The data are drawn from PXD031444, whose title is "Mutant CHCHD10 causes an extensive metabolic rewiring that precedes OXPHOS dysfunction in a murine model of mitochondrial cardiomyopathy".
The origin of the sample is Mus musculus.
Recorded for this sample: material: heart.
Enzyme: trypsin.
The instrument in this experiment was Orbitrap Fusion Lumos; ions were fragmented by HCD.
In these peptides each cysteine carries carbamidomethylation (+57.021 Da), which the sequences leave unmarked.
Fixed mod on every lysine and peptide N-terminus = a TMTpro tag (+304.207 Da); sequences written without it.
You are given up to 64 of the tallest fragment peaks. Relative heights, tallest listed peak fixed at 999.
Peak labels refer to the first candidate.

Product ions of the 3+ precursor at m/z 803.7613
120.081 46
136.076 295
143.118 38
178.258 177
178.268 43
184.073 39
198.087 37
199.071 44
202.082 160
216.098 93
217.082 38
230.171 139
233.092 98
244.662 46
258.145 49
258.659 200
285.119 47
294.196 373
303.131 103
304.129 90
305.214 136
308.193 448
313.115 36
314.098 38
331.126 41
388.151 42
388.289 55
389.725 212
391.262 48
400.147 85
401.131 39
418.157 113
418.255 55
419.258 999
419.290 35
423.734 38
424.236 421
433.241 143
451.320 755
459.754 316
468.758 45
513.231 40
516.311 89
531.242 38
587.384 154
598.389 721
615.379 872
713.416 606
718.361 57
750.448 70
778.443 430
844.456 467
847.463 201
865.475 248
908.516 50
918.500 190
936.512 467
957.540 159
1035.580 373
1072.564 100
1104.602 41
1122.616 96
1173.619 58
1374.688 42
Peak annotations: 120.081: imm. F; 136.076: imm. Y; 184.073: int(SN-H2O); 198.087: int(NT-H2O); 199.071: int(TD-H2O); 202.082: int(SN); 216.098: int(NT); 217.082: int(TD); 258.145: int(SAV); 285.119: int(SNT-H2O); 303.131: int(SNT); 305.214: cleaved tag; 313.115: int(NTD-H2O); 331.126: int(NTD); 391.262: a1; 418.157: int(SNTD); 419.258: b1; 451.320: y1; 516.311: b2; 587.384: a3; 598.389: y2; 615.379: b3; 713.416: y3; 750.448: a4; 778.443: b4; 844.456: y4; 847.463: b5-H2O; 865.475: b5; 908.516: a6; 918.500: b6-H2O; 936.512: b6; 957.540: y5; 1035.580: b7; 1072.564: y6; 1104.602: b8-H2O; 1122.616: b8; 1173.619: y7; 1374.688: y9
Putative IDs:
* NPVYSAVSNTDLMDFK - 0.99
PTMs: only the fixed ones
Precursor error: +3.2 ppm
Intensity explained: 72%
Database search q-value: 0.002
Protein match: Natriuretic peptides A (Nppa, P05125)
Position in protein: 25-40
Protein's organism: Mus musculus
Termini: one end was not made by the enzyme
Stretches of unproven order: none